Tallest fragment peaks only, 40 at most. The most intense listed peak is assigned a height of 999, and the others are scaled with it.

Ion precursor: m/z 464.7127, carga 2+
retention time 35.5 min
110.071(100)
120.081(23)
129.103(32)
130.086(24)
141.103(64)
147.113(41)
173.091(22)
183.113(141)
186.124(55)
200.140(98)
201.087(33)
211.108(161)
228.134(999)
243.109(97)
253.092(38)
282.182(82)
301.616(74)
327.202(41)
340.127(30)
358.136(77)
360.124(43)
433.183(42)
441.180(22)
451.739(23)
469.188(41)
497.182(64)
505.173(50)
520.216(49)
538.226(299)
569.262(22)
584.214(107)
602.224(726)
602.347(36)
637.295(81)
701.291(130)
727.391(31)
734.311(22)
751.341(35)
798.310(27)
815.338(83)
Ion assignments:
243.109 y2 +HS
358.136 y3 +D
505.173 y4 +M[Oxidation]
253.092 y4++
602.224 y5 +P
301.616 y5++
701.291 y6 +V
815.338 y7 +N
228.134 b2 +LN
327.202 b3 +V
340.127 y3-H2O
538.226 y5-CH4SO
584.214 y5-H2O
637.295 y6-CH4SO
751.341 y7-CH4SO
798.310 y7-NH3
211.108 b2-NH3
200.140 a2
360.124 internal PM[Oxidation]D
497.182 internal PM[Oxidation]DH
110.071 imm(H)
Leading candidate: LNVPM[Oxidation]DHS (confident)
Modified residues: oxidation on M5; Elemental formula: C38H61N11O14S; Share of listed intensity explained: 81%; Bonds covered: 6 of 7; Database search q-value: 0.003; Protein: SAHS8 (RvY_02430-1, A0A1D1UJQ1); Taxon: Ramazzottius varieornatus; Precursor neutral mass: 927.411 Da; Order taken from the database: H7-S8

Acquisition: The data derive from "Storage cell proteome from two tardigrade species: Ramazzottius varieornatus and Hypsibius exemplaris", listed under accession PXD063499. The study covers Ramazzottius varieornatus and Hypsibius exemplaris. The protease here was trypsin. Note that the data were acquired on Orbitrap Exploris 480 with HCD fragmentation.